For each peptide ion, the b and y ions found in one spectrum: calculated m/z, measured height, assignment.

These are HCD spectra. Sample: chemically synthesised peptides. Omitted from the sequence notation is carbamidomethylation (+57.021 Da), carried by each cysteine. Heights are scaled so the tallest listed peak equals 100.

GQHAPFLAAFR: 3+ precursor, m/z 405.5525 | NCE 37
175.119	44	y1+
186.087	1	b2+
246.122	4	b5++
322.187	22	y2+
323.146	35	b3+
376.198	10	b7++
393.224	47	y3+
394.183	33	b4+
447.235	6	b9++
464.262	100	y4+
491.236	7	b5+
577.346	24	y5+
638.305	8	b6+
724.414	1	y6+

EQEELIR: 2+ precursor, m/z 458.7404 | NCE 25
175.119	54	y1+
258.108	9	b2+
265.668	1	y4++
288.203	60	y2+
330.190	2	y5++
387.151	1	b3+
394.219	4	y6++
401.287	58	y3+
516.194	1	b4+
530.330	51	y4+
629.278	1	b5+
659.372	100	y5+
787.431	2	y6+

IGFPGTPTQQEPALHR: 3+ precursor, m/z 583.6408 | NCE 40
156.593	1	y2++
171.113	27	b2+
175.119	35	y1+
213.135	1	y3++
248.653	1	y4++
297.180	13	y5++
312.178	17	y2+
318.181	3	b3+
361.701	1	y6++
415.234	1	b4+
425.262	11	y3+
472.255	4	b5+
489.759	1	y8++
496.299	13	y4+
540.283	3	y9++
573.303	2	b6+
588.810	11	y10++
593.352	100	y5+
639.333	1	y11++
716.371	3	y13++
722.394	17	y6+
850.453	17	y7+
978.512	9	y8+
1079.559	8	y9+
1176.612	16	y10+
1277.660	1	y11+
1334.681	3	y12+
1431.734	1	y13+

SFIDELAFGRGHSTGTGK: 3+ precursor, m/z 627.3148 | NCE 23
147.113	7	y1+
235.108	46	b2+
348.192	11	b3+
463.219	2	b4+
479.247	6	y10++
550.283	6	y6+
552.781	11	y11++
588.299	18	y12++
592.261	3	b5+
644.841	16	y13++
709.347	18	b13++
709.363	18	y14++
766.876	72	y15++
823.418	100	y16++